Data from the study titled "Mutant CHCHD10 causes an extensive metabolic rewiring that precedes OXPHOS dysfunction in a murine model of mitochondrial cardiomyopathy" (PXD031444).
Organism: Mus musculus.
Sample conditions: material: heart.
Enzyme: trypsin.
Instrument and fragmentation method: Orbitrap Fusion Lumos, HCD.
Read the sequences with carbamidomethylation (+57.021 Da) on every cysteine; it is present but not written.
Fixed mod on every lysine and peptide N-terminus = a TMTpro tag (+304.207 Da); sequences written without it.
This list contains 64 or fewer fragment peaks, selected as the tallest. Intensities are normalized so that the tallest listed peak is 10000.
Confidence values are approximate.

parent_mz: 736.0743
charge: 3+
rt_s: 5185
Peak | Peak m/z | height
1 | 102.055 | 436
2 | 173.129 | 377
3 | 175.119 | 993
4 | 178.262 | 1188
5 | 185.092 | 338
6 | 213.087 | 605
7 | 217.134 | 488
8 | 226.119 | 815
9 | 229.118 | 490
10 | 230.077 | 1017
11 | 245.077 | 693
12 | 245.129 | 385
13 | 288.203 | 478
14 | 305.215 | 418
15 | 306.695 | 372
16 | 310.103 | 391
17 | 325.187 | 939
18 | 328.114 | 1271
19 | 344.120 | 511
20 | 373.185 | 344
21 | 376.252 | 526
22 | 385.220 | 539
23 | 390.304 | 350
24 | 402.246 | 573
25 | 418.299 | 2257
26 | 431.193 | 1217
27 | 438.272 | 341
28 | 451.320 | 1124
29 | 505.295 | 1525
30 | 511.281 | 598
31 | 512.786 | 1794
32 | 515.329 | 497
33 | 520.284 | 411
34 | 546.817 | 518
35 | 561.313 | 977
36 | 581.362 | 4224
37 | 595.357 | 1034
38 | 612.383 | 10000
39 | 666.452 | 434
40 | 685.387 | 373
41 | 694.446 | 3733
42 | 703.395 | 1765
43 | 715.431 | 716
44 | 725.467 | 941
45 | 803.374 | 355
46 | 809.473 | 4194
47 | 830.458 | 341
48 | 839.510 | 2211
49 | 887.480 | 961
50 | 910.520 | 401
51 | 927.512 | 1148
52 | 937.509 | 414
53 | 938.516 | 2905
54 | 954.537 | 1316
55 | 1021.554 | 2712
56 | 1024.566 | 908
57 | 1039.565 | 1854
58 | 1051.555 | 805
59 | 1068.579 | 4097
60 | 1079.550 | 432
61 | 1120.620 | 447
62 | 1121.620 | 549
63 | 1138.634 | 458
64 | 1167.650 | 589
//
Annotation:
- imm(E), 102.055
- y1, 175.119
- int(ID), 229.118
- int(ND), 230.077
- int(DE), 245.077
- y2, 288.203
- whole tag, 305.215
- y5++, 306.695
- int(NIP), 325.187
- int(NDN), 344.120
- y3-NH3, 385.220
- a1, 390.304
- y3, 402.246
- b1, 418.299
- int(NIPL), 438.272
- y4, 515.329
- b2, 581.362
- y5-NH3, 595.357
- y5, 612.383
- a3, 666.452
- b3, 694.446
- y6, 725.467
- b4, 809.473
- y7, 839.510
- a5, 910.520
- y8-NH3, 937.509
- b5, 938.516
- y8, 954.537
- b6-H2O, 1021.554
- b6, 1039.565
- y9-NH3, 1051.555
- y9, 1068.579
- b7-H2O, 1120.620
- b7, 1138.634
- y10, 1167.650
Candidate: LYIDETVNDNIPLNLR [99%]
Calculated monoisotopic mass: 2205.1966 Da | Intensity explained: 71% | From protein: Fibrinogen beta chain (Fgb, Q8K0E8) | Protein's organism: Mus musculus | Measured neutral mass: 2205.201 Da
Probable second peptide in the scan: AEPTPSPQFPFADMPPPDTYK (4+, m/z 736.13): y1 451.320, b2 505.295, b4 703.395, y3 715.431, y4 830.458, b6 887.480, y5 927.512, y6 1024.566, y7 1121.620